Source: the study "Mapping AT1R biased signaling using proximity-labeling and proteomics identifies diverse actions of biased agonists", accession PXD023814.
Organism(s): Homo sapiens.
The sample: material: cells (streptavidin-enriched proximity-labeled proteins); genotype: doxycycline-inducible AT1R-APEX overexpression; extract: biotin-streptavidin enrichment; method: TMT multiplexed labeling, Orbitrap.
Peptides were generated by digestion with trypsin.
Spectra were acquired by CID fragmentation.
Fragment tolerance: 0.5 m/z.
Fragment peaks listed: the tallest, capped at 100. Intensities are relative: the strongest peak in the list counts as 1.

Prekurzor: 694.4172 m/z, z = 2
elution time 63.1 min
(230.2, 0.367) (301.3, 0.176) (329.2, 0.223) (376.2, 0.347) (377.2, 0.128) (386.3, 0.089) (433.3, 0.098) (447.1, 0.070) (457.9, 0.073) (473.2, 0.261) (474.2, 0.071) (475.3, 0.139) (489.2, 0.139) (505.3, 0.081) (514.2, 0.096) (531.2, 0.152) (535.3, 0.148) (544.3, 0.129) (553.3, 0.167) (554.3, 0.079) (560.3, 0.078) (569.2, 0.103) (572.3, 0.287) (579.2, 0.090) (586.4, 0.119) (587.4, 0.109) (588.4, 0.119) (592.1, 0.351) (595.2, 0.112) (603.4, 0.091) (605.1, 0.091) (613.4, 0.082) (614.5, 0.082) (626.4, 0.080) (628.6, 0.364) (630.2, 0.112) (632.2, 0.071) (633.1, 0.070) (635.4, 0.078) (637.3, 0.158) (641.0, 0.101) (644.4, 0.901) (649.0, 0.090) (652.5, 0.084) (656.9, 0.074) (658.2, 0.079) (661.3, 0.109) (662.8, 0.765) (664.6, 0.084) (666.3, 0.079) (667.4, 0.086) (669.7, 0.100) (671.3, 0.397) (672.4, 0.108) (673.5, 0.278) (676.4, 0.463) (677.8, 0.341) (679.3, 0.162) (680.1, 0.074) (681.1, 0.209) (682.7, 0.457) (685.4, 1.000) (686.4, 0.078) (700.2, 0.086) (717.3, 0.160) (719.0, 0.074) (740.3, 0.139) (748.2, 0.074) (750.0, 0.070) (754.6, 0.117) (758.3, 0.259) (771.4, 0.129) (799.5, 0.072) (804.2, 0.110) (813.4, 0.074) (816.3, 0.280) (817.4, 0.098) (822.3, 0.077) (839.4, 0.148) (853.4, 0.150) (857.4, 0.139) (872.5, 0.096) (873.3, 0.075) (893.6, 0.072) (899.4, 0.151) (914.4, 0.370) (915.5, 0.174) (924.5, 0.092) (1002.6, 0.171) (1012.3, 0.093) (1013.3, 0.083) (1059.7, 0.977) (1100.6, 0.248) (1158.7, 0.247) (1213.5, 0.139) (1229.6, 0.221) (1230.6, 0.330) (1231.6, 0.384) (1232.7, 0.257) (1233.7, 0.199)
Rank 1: (+229.16)-VGSVVSVGWLR
Confidence: confident
Next best: none
Molecular formula: C61[13C]4H107N16[15N]O16 | Bond coverage: 10 of 10 | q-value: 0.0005 | Protein's organism: Homo sapiens
Annotation: a1 at 301.3; b1 at 329.2; b2 at 386.3; b3 at 473.2; y4-NH3 at 514.2; y4 at 531.2; a4 at 544.3; b4 at 572.3; y5 at 630.2; b5 at 671.3; b5 isotope at 672.4; prec-H2O²⁺ at 685.4; y6 at 717.3; b6-H2O at 740.3; b6 at 758.3; y7-NH3 at 799.5; y7 at 816.3; y7 isotope at 817.4; b7-H2O at 839.4; b7 at 857.4; b8 at 914.4; y9 at 1002.6; y10 at 1059.7; b9 at 1100.6; b10 at 1213.5